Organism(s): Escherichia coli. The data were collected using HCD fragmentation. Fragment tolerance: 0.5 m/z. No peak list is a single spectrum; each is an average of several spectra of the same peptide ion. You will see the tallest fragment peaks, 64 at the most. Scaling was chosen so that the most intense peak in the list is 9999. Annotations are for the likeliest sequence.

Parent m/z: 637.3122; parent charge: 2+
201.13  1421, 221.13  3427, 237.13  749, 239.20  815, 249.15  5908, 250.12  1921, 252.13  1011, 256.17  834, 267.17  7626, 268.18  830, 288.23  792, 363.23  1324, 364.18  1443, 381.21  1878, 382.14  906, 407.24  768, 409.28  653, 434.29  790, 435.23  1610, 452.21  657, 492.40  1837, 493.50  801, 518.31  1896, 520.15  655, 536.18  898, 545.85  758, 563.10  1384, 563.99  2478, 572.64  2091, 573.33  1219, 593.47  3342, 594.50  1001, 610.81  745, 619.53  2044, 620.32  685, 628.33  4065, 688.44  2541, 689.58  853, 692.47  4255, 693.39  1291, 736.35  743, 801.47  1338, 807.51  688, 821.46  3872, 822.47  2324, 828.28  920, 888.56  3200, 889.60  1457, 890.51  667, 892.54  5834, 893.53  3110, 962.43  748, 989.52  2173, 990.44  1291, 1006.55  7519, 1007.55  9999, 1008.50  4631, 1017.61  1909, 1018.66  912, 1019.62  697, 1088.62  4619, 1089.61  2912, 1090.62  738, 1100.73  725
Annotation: a2 at 239.20 | b2-H2O at 249.15 | b2 at 267.17 | y2 at 288.23 | b3-H2O at 364.18 | b3 at 382.14 | b4-H2O or y3 at 435.23 | y4 at 492.40 | y4 iso1 at 493.50 | y10-H2O(2+) at 563.99 | y5 at 593.47 | y5 iso1 at 594.50 | prec-H2O(2+) at 628.33 | y6 at 692.47 | y6 iso1 at 693.39 | y7 at 821.46 | y7 iso1 at 822.47 | y8 at 892.54 | y8 iso1 at 893.53 | y9-H2O at 989.52 | y9-H2O iso1 at 990.44 | y9 at 1007.55 | y9 iso1 at 1008.50
Call: EHN[Deamidated]AEVTGFIR
Estimated confidence: very high
Monoisotopic mass: 1272.6099 Da
Matched intensity: 54%
From protein: Elongation factor Ts (tsf, P0A6P1)
Protein's organism: Escherichia coli